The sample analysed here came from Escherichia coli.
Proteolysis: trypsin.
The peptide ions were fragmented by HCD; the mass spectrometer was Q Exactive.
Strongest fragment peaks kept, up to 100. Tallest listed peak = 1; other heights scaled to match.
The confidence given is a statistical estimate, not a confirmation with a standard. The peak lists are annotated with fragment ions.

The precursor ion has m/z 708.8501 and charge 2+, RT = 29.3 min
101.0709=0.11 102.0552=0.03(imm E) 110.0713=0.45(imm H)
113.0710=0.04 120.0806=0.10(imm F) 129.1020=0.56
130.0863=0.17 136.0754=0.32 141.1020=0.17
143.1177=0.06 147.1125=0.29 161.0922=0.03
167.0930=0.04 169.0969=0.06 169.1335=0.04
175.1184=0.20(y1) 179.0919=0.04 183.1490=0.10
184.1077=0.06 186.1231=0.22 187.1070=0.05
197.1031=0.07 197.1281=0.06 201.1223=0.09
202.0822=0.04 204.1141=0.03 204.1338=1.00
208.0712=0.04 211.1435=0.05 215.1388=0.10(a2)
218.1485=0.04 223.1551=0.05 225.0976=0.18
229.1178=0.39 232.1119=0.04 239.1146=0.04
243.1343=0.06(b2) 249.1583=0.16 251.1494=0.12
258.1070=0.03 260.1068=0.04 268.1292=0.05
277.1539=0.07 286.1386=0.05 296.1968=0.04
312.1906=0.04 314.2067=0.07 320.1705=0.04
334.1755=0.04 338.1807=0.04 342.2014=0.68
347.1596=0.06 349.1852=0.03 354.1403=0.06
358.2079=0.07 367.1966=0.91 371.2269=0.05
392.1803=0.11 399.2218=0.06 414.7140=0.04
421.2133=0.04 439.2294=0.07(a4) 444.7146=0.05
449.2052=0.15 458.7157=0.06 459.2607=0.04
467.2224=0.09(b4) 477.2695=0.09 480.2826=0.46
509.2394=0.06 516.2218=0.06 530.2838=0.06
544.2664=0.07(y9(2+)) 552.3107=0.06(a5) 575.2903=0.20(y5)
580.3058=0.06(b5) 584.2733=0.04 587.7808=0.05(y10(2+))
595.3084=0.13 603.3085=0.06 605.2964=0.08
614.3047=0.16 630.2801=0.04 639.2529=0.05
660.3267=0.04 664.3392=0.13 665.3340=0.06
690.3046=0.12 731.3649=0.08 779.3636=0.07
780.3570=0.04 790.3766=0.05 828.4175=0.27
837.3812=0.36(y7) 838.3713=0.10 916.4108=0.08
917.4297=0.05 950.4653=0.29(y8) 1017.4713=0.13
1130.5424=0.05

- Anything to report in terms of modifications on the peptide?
  No, none.

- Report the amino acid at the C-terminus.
  The residue is arginine (R).

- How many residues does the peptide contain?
  The peptide is 12 residues long.

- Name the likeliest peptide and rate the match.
  LESHLFDANNTR
Probability: 99%

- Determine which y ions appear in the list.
  y1, y5, y7, y8, y9 and y10.

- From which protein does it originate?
  site-specific DNA-methyltransferase (adenine-specific) (Z5900, Q8XC72), residues 420 to 431 (not unique: other genes encoding it, 1).